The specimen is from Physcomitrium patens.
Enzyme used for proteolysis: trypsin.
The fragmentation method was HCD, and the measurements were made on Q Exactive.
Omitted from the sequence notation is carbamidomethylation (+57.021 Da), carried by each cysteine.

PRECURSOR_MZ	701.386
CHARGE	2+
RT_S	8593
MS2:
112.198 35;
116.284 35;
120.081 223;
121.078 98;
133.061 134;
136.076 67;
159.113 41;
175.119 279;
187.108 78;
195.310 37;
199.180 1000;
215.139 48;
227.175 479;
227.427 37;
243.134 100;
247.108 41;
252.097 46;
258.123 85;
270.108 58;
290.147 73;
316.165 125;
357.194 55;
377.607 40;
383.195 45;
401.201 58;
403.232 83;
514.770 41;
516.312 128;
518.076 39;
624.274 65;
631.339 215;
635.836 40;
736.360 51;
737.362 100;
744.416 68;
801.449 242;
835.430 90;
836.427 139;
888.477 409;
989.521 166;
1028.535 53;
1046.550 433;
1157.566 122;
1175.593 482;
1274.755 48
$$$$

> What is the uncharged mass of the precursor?
Subtract 1.00728 from the m/z and multiply the result by 2: 1400.757 Da.

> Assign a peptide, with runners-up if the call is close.
LLEGTSGIDIIDR
Probability: 99%

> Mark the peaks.
y1	175.119
a2	199.180
int. LE-CO	215.139
b2	227.175
int. LE	243.134
y2	290.147
int. LEGT	401.201
y3	403.232
y10-H2O^2	514.770
y4	516.312
y5	631.339
y12-H2O^2	635.836
y6	744.416
y7	801.449
y8	888.477
y9	989.521
y10-H2O	1028.535
y10	1046.550
y11-H2O	1157.566
y11	1175.593